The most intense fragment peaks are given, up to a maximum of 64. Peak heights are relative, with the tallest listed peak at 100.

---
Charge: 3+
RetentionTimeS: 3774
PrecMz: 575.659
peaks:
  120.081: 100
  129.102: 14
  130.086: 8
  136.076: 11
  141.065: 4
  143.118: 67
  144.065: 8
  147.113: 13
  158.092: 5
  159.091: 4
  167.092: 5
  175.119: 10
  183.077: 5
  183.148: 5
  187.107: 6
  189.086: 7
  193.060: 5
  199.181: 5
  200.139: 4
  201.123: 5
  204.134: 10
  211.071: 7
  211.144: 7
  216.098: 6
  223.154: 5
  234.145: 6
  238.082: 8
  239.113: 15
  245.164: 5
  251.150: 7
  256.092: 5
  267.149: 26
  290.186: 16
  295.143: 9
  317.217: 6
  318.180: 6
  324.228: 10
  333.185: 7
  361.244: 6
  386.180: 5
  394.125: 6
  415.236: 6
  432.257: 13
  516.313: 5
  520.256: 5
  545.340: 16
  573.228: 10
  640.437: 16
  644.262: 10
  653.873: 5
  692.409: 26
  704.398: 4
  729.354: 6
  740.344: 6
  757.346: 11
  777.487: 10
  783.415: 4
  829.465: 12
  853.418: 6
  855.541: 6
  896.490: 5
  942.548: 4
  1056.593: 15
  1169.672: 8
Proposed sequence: [+57.0215]-LFTHINLHFIVTGR
Chance of being right: 70%
Lower-ranked matches: none
Peak annotations:
120.081  Imm-F
143.118  a1
692.409  y6
545.340  y5
290.186  a2
1056.593  y9
239.113  internal TH
432.257  y4
829.465  y7
175.119  y1
1169.672  y10
333.185  y3
251.150  internal HI
318.180  b2
415.236  y7 2+
223.154  internal HI-CO
201.123  internal VT
896.490  b7
386.180  internal FTH
653.873  y11 2+
158.092  y1-NH3
783.415  b6
942.548  y8
704.398  y12 2+

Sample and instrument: The material is from Escherichia coli. Enzyme used for proteolysis: trypsin. How were the spectra acquired? On Q Exactive, using HCD.